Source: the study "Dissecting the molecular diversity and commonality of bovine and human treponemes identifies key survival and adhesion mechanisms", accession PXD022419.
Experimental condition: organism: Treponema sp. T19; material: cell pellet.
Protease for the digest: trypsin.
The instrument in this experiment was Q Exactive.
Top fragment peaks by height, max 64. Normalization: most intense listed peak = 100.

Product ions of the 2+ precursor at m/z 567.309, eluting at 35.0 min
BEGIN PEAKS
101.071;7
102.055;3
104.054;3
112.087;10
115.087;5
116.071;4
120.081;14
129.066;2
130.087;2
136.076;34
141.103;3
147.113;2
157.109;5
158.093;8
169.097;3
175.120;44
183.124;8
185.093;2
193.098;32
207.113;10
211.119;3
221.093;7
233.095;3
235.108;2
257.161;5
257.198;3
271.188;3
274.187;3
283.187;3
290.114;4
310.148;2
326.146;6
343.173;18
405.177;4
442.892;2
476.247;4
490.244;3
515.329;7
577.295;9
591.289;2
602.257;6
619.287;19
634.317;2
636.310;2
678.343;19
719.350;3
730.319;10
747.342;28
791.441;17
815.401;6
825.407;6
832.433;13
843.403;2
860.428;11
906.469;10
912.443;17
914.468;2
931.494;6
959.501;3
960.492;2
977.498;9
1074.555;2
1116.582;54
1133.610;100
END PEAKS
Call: RADFEQIVR
Est. probability: 0.99
Molecular formula: C49H80N16O15
Calculated monoisotopic mass: 1132.5989 Da
Residues the ladder does not order: none
Annotation:
imm Q: 101.071
imm E: 102.055
imm R-NH3: 112.087
imm F: 120.081
y1-H2O: 157.109
y1-NH3: 158.093
y1: 175.120
b2-NH3: 211.119
y2-NH3: 257.161
y2: 274.187
b5++: 310.148
b3-NH3: 326.146
b3: 343.173
internal FEQ: 405.177
b4: 490.244
y4: 515.329
a5: 591.289
b5-NH3: 602.257
b5: 619.287
a6: 719.350
b6-NH3: 730.319
b6: 747.342
y6: 791.441
a7: 832.433
b7-NH3: 843.403
b7: 860.428
y7: 906.469
b8: 959.501
y8-NH3: 960.492
y8: 977.498
prec: 1133.610